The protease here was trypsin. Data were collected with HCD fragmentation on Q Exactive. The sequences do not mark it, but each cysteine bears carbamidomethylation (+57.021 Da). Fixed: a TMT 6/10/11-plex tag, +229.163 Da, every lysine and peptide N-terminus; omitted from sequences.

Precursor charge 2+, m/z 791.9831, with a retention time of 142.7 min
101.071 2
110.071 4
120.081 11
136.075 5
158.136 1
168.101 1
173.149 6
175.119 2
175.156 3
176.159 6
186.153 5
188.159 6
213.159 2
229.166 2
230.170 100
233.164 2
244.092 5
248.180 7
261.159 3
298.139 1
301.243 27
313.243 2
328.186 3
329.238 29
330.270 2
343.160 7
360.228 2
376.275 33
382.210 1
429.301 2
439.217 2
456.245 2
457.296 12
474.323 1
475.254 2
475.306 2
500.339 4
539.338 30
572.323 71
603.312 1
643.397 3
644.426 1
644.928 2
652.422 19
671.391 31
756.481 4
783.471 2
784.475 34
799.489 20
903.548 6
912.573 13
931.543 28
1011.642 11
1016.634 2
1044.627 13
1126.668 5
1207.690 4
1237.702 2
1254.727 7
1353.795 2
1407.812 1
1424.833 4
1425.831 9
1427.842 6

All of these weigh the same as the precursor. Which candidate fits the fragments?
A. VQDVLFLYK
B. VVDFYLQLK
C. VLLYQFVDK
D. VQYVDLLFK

The answer is A. How many b and y ions match? 16 for A, 4 for B, 4 for C and 6 for D.

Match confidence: firm
Assigned peaks: [(101.071, "immonium Q"), (120.081, "immonium F"), (136.075, "immonium Y"), (213.159, "internal-VL"), (230.170, "cleaved tag"), (233.164, "internal-LF-CO"), (244.092, "internal-QD"), (261.159, "internal-LF"), (301.243, "a1"), (328.186, "internal-DVL"), (329.238, "b1"), (343.160, "internal-QDV"), (360.228, "internal-VLF"), (376.275, "y1"), (429.301, "a2"), (456.245, "internal-QDVL"), (457.296, "b2"), (475.254, "internal-DVLF"), (539.338, "y2"), (572.323, "b3"), (643.397, "a4"), (652.422, "y3"), (671.391, "b4"), (756.481, "a5"), (783.471, "precursor-NH3++"), (784.475, "b5"), (799.489, "y4"), (903.548, "a6"), (912.573, "y5"), (931.543, "b6"), (1011.642, "y6"), (1016.634, "a7"), (1044.627, "b7"), (1126.668, "y7"), (1207.690, "b8"), (1237.702, "y8-NH3"), (1254.727, "y8")]